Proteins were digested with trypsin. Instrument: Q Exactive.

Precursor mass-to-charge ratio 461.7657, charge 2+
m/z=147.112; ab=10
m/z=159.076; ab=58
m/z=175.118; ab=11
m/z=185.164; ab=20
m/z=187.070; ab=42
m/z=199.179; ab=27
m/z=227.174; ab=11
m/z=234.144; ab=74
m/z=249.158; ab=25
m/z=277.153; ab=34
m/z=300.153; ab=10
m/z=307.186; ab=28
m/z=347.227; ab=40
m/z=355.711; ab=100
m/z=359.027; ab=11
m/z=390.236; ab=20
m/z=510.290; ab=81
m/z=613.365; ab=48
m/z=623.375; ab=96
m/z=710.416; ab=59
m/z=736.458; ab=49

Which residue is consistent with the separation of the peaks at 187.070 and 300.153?
The difference is 113.083, which corresponds to leucine or isoleucine (L/I), residue mass 113.084.

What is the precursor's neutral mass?
Mass (neutral) 921.517 Da, computed as (m/z − 1.00728) × 2.

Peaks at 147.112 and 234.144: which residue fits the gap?
Here the gap is 87.032, a match for serine (S) with its residue mass of 87.032.

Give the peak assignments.
y1 = 147.112; y2 = 234.144; y3 = 347.227; y4 = 510.290; y5 = 623.375; y6 = 736.458; b2 = 187.070; b3 = 300.153; a2 = 159.076; internal-II-28 = 199.179; internal-II = 227.174; internal-IY-28 = 249.158; internal-IY = 277.153; internal-IIY = 390.236

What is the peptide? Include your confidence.
DAIIYISK, 0.99

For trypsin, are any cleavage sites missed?
None present.